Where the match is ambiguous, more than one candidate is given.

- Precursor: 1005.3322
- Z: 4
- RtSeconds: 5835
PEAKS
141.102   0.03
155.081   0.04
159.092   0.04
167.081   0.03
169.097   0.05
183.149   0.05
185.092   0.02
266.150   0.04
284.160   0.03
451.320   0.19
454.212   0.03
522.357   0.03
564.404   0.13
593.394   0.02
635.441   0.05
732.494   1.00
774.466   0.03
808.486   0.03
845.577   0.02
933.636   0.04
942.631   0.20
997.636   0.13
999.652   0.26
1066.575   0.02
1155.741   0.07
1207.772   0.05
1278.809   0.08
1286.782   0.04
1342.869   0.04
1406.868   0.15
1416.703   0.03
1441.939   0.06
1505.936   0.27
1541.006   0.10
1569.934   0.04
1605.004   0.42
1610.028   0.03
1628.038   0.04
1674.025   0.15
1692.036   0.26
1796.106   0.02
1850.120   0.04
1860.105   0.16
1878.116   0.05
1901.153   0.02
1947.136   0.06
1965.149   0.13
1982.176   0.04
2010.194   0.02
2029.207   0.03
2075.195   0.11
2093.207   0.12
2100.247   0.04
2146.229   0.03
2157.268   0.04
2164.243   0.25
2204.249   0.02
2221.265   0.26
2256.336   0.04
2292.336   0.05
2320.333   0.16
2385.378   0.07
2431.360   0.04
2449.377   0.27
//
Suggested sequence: (+304.21)-M(+15.99)LK(+304.21)PLAQVVSWSQAGVEPSVMGVGPIPAIK(+304.21), probability 90% or (+304.21)-LM(+15.99)K(+304.21)PLAQVVSWSQAGVEPSVMGVGPIPAIK(+304.21), probability 5%
Calculated monoisotopic mass: 4017.2981 Da | Matched intensity: 94% | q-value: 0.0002 | Measured neutral mass: 4017.300 Da | Residues whose order the peaks leave open: M1-K3, P4-L5, P18-V20, G22-V23
Fragment annotation for the leading candidate: 141.10 (internal PA-28), 155.08 (internal GP), 159.09 (imm W), 167.08 (internal PS-18), 169.10 (internal PA), 185.09 (internal PS), 266.15 (internal PSV-18), 284.16 (internal PSV), 451.32 (y1), 564.40 (y2), 635.44 (y3), 732.49 (y4), 845.58 (y5), 933.64 (b3-64), 942.63 (y6), 997.64 (b3), 999.65 (y7), 1155.74 (y9), 1207.77 (b5), 1278.81 (b6), 1286.78 (y10), 1342.87 (b7-64), 1406.87 (b7), 1441.94 (b8-64), 1505.94 (b8), 1541.01 (b9-64), 1569.93 (y13), 1605.00 (b9), 1628.04 (b10-64), 1674.03 (b10-18), 1692.04 (b10), 1850.12 (a11), 1860.11 (b11-18), 1878.12 (b11), 1901.15 (b12-64), 1947.14 (b12-18), 1965.15 (b12), 2029.21 (b13-64), 2075.20 (b13-18), 2093.21 (b13), 2100.25 (b14-64), 2146.23 (b14-18), 2157.27 (b15-64), 2164.24 (b14), 2204.25 (b15-17), 2221.27 (b15), 2256.34 (b16-64), 2292.34 (a16), 2320.33 (b16), 2385.38 (b17-64), 2431.36 (b17-18), 2449.38 (b17)

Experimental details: Species: Rattus norvegicus. Sample details: material: hippocampus; time: aged (70 weeks old at start); tmt mix: ethanol gavage and water gavage rats; fraction: 23. The proteins were cleaved with trypsin. Acquisition was done on Q Exactive HF.